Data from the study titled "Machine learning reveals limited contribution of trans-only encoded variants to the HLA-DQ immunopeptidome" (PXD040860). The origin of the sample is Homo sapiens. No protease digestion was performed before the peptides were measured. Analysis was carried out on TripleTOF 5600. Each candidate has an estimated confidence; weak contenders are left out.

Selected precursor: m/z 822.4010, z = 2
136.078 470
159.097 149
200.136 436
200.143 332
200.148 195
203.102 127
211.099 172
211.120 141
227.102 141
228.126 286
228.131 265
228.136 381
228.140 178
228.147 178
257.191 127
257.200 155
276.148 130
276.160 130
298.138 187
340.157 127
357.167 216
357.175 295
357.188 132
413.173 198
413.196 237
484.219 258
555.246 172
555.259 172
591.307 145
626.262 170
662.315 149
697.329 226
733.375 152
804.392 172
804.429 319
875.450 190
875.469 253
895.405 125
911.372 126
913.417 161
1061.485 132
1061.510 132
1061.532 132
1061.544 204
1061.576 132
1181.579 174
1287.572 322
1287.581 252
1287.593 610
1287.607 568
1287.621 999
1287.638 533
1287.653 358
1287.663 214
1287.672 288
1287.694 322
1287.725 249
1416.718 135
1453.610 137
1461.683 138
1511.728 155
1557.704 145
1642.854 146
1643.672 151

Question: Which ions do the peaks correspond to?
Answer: 276.16 y(2), 591.31 y(5), 733.38 y(7), 875.45 y(9), 1061.53 y(10), 1287.62 y(12), 228.14 b(2), 357.18 b(3), 1511.73 y(14)-H2O, 340.16 b(3)-NH3, 200.14 a(2), 484.22 internal PEWA, 555.26 internal PEWAA

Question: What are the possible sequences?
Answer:
  NLEPEWAAAASEVKE (confidence 0.99)

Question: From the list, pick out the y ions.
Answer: y2, y5, y7, y9, y10 and y12.

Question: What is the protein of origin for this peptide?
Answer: Protein disulfide-isomerase A6 (PDIA6, Q15084), residues 195 to 209.

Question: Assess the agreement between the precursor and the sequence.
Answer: Theory gives m/z 822.3992; the error is then +2.2 ppm.